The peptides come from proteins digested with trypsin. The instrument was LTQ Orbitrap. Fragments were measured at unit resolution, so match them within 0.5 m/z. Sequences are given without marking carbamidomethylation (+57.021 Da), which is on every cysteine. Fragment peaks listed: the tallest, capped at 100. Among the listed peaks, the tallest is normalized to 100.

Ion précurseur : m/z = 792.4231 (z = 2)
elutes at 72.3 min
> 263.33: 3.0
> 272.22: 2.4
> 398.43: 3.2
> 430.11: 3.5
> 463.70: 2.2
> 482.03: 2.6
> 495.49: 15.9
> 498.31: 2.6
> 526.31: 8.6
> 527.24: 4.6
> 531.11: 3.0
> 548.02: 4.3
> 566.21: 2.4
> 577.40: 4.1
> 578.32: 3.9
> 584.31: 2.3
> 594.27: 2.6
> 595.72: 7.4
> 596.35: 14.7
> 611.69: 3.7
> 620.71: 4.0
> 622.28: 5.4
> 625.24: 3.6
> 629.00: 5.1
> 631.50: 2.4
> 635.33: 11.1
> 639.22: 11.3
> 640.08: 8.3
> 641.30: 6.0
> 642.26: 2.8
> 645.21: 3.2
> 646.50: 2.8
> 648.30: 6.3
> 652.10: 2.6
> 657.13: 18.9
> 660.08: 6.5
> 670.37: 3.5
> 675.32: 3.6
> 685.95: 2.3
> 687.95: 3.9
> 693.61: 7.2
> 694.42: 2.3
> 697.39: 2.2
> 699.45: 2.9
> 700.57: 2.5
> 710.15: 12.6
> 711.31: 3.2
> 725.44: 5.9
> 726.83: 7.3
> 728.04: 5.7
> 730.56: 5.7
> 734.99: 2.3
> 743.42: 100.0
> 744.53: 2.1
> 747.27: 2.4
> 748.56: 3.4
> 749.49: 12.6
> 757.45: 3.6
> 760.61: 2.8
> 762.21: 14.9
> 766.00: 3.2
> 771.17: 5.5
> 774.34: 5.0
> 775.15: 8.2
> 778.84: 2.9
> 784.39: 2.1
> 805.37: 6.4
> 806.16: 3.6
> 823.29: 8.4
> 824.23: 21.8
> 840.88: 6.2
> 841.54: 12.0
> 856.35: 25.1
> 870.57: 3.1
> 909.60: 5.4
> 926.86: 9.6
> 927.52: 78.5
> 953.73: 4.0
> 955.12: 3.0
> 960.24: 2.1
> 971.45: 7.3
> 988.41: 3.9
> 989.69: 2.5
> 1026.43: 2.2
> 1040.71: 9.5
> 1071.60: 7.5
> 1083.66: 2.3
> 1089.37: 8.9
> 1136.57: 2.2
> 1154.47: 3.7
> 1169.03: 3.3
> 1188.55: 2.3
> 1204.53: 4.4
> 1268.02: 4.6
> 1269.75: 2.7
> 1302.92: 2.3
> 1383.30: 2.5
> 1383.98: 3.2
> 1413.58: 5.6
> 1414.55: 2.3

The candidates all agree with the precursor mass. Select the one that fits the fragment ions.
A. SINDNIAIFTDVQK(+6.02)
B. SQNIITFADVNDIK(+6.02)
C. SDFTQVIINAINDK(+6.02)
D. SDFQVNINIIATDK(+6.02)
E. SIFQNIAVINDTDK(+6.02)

A - SINDNIAIFTDVQK(+6.02).

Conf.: 99%
What each peak is: 495.49 [y4], 596.35 [y5], 743.42 [y6], 856.35 [y7], 927.52 [y8], 1040.71 [y9], 1269.75 [y11], 635.33 [y11^2], 430.11 [b4], 657.13 [b6], 841.54 [b8], 988.41 [b9], 1089.37 [b10], 1204.53 [b11], 725.44 [y6-H2O], 909.60 [y8-H2O], 1136.57 [y10-H2O], 526.31 [b5-H2O], 639.22 [b6-H2O], 823.29 [b8-H2O], 824.23 [b8-NH3], 971.45 [b9-NH3], 1071.60 [b10-H2O], 744.53 [y6 isotope]